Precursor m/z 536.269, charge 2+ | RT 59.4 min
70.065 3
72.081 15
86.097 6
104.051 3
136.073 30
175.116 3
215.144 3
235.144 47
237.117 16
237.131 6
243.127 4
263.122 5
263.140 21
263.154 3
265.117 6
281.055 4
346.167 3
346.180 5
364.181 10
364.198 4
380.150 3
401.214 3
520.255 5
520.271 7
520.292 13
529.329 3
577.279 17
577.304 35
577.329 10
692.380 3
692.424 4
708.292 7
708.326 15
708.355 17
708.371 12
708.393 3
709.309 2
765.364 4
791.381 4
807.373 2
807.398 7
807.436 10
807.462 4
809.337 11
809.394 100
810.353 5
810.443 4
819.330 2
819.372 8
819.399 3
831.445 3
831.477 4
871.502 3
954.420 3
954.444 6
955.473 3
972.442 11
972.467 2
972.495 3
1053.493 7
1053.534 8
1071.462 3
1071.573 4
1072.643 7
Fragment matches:
- 175.116: y1
- 520.292: y4
- 577.304: y5
- 708.355: y6
- 809.394: y7
- 972.467: y8
- 263.140: b2
- 364.181: b3
- 346.167: y6-NH3^2
- 791.381: y7-H2O
- 954.444: y8-H2O
- 346.180: b3-H2O
- 235.144: a2
- 265.117: internal-YT
- 70.065: immonium P
- 72.081: immonium V
- 104.051: immonium M
- 136.073: immonium Y
Putative IDs:
1) VYTMGPTFR, high, 99%
Mods: none
Molecular formula: C49H74N12O13S
Theoretical neutral mass: 1070.5219 Da
Bond coverage: 6 of 8
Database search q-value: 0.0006

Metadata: The sample: organism: Lactobacillus reuteri; strain: ATCC 23272; material: cell pellet; time: 60 h growth; medium: MRS broth, anaerobic. Cleavage enzyme: trypsin. Data were collected on TripleTOF 5600.